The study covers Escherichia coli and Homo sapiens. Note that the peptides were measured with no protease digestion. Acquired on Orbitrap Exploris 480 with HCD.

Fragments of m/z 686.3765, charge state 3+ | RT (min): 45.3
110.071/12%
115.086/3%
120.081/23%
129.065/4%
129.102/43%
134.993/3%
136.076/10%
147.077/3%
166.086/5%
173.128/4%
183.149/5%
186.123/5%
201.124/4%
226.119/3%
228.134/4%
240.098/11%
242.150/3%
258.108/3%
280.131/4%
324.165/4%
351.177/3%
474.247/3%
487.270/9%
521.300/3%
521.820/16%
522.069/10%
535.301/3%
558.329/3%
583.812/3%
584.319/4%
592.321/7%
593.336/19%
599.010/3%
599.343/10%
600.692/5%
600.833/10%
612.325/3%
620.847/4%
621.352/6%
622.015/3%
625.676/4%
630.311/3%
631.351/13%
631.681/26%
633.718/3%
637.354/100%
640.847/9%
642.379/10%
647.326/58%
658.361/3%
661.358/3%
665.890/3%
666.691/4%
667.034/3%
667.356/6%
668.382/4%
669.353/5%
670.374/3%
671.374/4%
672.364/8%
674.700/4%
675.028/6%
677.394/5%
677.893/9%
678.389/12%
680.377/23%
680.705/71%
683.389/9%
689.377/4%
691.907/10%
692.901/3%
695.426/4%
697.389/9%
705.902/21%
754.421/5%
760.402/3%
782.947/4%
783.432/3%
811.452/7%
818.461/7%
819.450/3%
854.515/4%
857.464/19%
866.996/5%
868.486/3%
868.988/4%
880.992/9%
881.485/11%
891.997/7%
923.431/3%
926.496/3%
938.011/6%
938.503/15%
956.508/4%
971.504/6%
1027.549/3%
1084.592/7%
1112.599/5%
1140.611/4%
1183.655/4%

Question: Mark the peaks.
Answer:
m/z 680.705: p-NH3³⁺
m/z 647.326: y6
m/z 680.377: p-H2O³⁺
m/z 120.081: F immonium
m/z 705.902: b11²⁺
m/z 857.464: y8
m/z 240.098: b2-H2O
m/z 600.833: b9²⁺
m/z 880.992: b15-NH3²⁺
m/z 487.270: b7²⁺
m/z 640.847: b10-NH3²⁺
m/z 697.389: b11-NH3²⁺
m/z 818.461: y14-NH3²⁺
m/z 891.997: y15-NH3²⁺
m/z 592.321: b9-NH3²⁺
m/z 811.452: b14²⁺
m/z 1084.592: y10
m/z 971.504: y9
m/z 938.011: b16-NH3²⁺
m/z 754.421: b12²⁺
m/z 166.086: y1
m/z 782.947: b13²⁺
m/z 324.165: y6²⁺
m/z 228.134: int IN
m/z 280.131: y2
m/z 689.377: b5
m/z 620.847: y11²⁺
m/z 956.508: b7-NH3
m/z 760.402: y7
m/z 535.301: b8-NH3²⁺
m/z 258.108: b2

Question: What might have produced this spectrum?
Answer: [Acetyl]-SQFKRQRINPLPGGRNF (firm)